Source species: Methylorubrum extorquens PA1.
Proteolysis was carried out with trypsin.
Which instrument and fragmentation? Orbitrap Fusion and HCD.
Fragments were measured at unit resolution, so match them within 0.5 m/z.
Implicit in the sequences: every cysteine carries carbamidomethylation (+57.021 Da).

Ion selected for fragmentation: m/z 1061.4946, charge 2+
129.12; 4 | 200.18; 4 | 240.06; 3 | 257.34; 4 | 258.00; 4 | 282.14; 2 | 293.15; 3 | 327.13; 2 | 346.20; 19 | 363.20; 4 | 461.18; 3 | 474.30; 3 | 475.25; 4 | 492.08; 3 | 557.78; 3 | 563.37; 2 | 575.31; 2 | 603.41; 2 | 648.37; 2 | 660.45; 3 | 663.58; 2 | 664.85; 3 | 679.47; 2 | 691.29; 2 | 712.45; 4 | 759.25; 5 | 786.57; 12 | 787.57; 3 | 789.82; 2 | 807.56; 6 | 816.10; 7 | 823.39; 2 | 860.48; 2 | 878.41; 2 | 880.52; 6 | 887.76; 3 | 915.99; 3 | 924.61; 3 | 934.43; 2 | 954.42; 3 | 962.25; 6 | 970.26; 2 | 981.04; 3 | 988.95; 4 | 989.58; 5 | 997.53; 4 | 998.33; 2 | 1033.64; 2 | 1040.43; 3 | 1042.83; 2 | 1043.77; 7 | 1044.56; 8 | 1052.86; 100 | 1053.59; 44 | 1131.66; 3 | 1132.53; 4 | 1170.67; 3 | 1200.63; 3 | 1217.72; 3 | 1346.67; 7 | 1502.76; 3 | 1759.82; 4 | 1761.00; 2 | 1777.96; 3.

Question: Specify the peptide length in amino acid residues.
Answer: The peptide has 19 residues.

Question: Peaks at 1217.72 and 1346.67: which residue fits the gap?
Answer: The separation is 128.95, consistent with glutamate (E) at residue mass 129.04.

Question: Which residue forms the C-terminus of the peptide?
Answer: K (lysine).

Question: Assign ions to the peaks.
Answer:
- 129.12: y1-H2O
- 200.18: b2
- 346.20: y3 or b3-NH3
- 363.20: b3
- 461.18: y4
- 474.30: b4-H2O
- 475.25: b4-NH3
- 575.31: y5
- 603.41: b5-NH3
- 759.25: b7-NH3
- 816.10: y15++
- 997.53: y18++
- 1052.86: precursor-H2O++
- 1200.63: y11-NH3
- 1217.72: y11
- 1346.67: y12
- 1502.76: y14

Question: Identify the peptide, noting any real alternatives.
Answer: QAYEQGVETARENANDAQK 0.99

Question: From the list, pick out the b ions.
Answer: b2 and b3.

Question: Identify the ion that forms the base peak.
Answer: That's precursor-H2O++ at m/z 1052.86, in other words the whole peptide after loss of water.

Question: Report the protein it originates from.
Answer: Granule-associated protein (gap, A0A1S1P557), residues 137 to 155.

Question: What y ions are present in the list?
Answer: y4, y5, y11, y12, y14, y15 and y18.